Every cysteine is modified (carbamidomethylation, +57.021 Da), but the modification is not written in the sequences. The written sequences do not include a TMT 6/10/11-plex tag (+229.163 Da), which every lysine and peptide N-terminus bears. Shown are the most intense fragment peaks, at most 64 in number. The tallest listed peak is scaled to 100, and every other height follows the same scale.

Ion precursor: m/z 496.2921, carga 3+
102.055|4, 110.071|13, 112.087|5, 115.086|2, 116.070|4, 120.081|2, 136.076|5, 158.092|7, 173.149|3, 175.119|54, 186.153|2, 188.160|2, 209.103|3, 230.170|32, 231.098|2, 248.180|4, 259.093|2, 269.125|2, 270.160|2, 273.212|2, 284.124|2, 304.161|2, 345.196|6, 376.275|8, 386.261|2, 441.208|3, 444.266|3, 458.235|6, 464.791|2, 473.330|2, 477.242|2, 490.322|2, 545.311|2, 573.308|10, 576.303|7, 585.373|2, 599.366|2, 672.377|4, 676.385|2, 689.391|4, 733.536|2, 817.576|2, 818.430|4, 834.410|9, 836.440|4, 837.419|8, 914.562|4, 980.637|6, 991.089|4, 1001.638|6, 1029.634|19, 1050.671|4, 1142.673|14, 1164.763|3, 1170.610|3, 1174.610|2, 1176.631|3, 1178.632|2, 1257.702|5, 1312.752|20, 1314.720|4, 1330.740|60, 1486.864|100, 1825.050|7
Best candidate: DVEVKPADR
How sure: confident
PTMs: only the fixed ones
Chemical formula: C59[13C]8H113N15[15N]2O20
Calculated monoisotopic mass: 1485.8557 Da
Error: -0.8 ppm
Explained intensity: 58%
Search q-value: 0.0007
From protein: Endoplasmic reticulum mannosyl-oligosaccharide 1,2-alpha-mannosidase (MAN1B1, Q9UKM7)
Organism: Homo sapiens
Observed mass: 1485.854 Da
Fragment matches: y1+ (175.119) | y4+ (458.235) | y6+ (914.562) | y8+ (1142.673) | b1+ (345.196) | b2+ (444.266) | b3+ (573.308) | b4+ (672.377) | b5+ (1029.634) | b7++ (599.366) | b8+ (1312.752) | y1-NH3+ (158.092) | y4-NH3+ (441.208) | a3+ (545.311) | a5+ (1001.638) | prec+ (1486.864) | internal PAD (284.124) | immonium E (102.055) | immonium R-NH3 (112.087) | cleaved tag (230.170)

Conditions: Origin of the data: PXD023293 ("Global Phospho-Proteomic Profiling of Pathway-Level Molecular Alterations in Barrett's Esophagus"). Sample from Homo sapiens. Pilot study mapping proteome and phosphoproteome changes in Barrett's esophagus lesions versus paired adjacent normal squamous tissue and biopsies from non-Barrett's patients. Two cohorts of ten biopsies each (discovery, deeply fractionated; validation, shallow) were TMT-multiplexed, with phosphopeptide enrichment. Experimental condition: material: esophageal biopsy; multiplexed: Barrett's esophagus, paired adjacent normal and non-Barrett's control biopsies. Protein cleavage by trypsin. MS used: Q Exactive HF-X. Multiply charged fragments may be listed at their singly charged m/z, since the data were charge-deconvoluted.